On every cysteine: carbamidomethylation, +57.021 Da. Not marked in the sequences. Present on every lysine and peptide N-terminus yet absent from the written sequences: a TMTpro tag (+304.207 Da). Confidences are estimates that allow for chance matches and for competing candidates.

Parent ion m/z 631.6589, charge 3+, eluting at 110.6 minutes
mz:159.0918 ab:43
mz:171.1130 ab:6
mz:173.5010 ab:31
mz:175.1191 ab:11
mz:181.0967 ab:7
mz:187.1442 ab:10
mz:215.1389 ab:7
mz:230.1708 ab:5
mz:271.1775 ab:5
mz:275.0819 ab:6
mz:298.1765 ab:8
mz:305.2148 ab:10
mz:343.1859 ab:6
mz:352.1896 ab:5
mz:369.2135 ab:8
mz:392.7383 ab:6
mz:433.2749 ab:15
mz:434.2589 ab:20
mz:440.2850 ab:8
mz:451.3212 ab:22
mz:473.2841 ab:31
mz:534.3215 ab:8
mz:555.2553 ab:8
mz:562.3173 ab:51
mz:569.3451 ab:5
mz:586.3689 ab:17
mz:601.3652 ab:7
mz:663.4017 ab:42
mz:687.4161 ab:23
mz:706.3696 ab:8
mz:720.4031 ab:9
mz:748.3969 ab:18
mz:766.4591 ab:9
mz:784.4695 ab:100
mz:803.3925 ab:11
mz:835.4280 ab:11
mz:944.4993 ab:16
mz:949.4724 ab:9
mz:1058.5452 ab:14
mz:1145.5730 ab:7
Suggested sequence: EQWSNCPTIGQIR
Reliability: secure
PTMs: only the fixed ones
Theoretical neutral mass: 1891.9535 Da
Intensity explained: 72%
Backbone bonds with an ion: 10 of 12
Taxon: Mus musculus
Neutral mass: 1891.955 Da
Annotation: y(7) (784.4695) | b(2) (562.3173) | imm W (159.0918) | y(4) (473.2841) | y(6) (687.4161) | b(1) (434.2589) | b(3) (748.3969) | y(5) (586.3689) | y(8) (944.4993) | y(9) (1058.5452) | y(1) (175.1191) | b(4) (835.4280) | internal-TI-CO (187.1442) | whole tag (305.2148) | y(7)-H2O (766.4591) | a(3) (720.4031) | b(5) (949.4724) | a(2) (534.3215) | internal-PTIG (369.2135) | internal-TI (215.1389) | y(10) (1145.5730) | internal-NC (275.0819) | internal-IG (171.1130) | y(7)++ (392.7383) | y(2)-NH3 (271.1775) | y(5)-NH3 (569.3451)

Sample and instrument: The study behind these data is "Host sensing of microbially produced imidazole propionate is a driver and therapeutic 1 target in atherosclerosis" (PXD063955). The specimen is from Mus musculus. Proteolysis was carried out with trypsin. Which instrument and fragmentation? Orbitrap Fusion and HCD.